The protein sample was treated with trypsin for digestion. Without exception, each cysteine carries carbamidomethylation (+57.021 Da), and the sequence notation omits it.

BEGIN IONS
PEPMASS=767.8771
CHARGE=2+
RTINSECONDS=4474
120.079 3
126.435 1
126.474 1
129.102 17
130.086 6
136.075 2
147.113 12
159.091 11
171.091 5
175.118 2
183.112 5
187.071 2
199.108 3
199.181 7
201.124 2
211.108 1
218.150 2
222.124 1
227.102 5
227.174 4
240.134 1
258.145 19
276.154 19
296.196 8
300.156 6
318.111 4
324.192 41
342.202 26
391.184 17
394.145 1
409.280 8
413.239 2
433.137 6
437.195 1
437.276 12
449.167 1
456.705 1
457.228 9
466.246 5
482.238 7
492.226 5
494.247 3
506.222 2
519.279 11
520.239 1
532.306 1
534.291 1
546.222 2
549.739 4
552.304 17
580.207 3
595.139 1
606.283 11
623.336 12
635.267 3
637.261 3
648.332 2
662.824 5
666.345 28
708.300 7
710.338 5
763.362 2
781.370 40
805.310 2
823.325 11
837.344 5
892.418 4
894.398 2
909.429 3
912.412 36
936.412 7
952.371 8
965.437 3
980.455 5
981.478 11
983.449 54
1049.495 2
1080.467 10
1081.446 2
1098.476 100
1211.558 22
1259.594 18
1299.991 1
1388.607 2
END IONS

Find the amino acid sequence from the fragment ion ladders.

The precursor has m/z 767.8771 and charge 2+, which gives a neutral mass of 1533.740 Da.

y series, C-terminal end first, starting from the mass of water plus a proton (19.018):
y1 147.113: +128.095 = K
y2 276.154: +129.041 = E
y3 391.184: +115.030 = D
y4 519.279: +128.095 = K
y5 666.345: +147.066 = F
y6 781.370: +115.025 = D
y7 912.412: +131.042 = M
y8 983.449: +71.037 = A
y9 1098.476: +115.027 = D
y10 1211.558: +113.082 = L/I
From the last y ion to the whole peptide (MH+): 323.19 = a gap of unknown composition

b series, N-terminal residue first, counted from a proton (1.007):
b? 211.108: +210.101 = a gap of unknown composition
b? 324.192: +113.084 = L/I
b? 437.276: +113.084 = L/I
b? 552.304: +115.028 = D
b? 623.336: +71.032 = A
b? 1259.594: +636.258 = a gap of unknown composition
(MH+ - H2O) less the final b ion: 257.14 = possibly E + K, or R + T (order not shown)

The steps fix {210.101}LLDAMDFKDEK, where a mass stands for residues that they leave open. L = Leu or Ile.

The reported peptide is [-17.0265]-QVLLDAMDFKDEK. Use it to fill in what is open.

[-17.0265]-QV weighs 210.100, for the gap of 210.101.
The whole peptide comes to 1533.738 Da, against 1533.740 measured.

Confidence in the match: 0.99
Assignments:
147.113 → y1
276.154 → y2
391.184 → y3
519.279 → y4
666.345 → y5
781.370 → y6
912.412 → y7
456.705 → y7²⁺
983.449 → y8
492.226 → y8²⁺
1098.476 → y9
549.739 → y9²⁺
1211.558 → y10
606.283 → y10²⁺
662.824 → y11²⁺
211.108 → b2
324.192 → b3
437.276 → b4
552.304 → b5
623.336 → b6
1259.594 → b11
129.102 → y1-H2O
130.086 → y1-NH3
258.145 → y2-H2O
648.332 → y5-H2O
763.362 → y6-H2O
894.398 → y7-H2O
965.437 → y8-H2O
1080.467 → y9-H2O
1081.446 → y9-NH3
534.291 → b5-H2O
183.112 → a2
296.196 → a3
409.280 → a4
187.071 → internal DA
199.181 → internal LL-CO
227.174 → internal LL
300.156 → internal LDA
318.111 → internal DAM
342.202 → internal LLD
394.145 → internal MDF
413.239 → internal LLDA
433.137 → internal DAMD
506.222 → internal DFKD
520.239 → internal FKDE
120.079 → F immonium